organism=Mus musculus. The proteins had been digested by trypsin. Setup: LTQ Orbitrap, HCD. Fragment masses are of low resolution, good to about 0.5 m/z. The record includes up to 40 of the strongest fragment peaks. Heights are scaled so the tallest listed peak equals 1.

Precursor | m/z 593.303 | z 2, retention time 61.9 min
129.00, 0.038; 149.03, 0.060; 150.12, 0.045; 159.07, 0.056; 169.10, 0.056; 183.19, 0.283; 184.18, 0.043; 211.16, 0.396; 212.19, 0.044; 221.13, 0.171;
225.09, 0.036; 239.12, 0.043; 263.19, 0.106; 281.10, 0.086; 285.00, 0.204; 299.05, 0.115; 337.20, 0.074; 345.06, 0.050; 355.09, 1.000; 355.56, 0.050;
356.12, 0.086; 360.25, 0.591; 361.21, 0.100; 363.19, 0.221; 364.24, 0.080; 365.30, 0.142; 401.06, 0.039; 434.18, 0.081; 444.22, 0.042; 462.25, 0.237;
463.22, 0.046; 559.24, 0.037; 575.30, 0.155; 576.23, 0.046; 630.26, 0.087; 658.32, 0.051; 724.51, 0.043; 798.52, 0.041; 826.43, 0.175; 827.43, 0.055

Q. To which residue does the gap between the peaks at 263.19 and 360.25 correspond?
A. The residue matching the gap of 97.06 is proline (P), residue mass 97.05.

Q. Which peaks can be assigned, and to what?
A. 150.12 y_1 +M, 263.19 y_2 +L, 360.25 y_3 +P, 724.51 y_7, 363.19 b_3 +M[+15.9949]SQ, 462.25 b_4 +V, 559.24 b_5 +P, 630.26 b_6 +A, 826.43 b_8 +PV, 345.06 b_3-H2O, 444.22 b_4-H2O, 434.18 a_4, 798.52 a_8, 361.21 y_3 13C, 463.22 b_4 13C, 827.43 b_8 13C

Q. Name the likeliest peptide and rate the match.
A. M[+15.9949]SQVPAPVPLM (99%)

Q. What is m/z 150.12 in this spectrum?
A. The peak at m/z 150.12 is assigned to y_1, which represents the last residue (M), charge 1+.

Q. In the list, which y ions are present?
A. y1, y2, y3 and y7.

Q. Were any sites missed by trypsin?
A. No.

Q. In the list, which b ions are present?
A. b3, b4, b5, b6 and b8.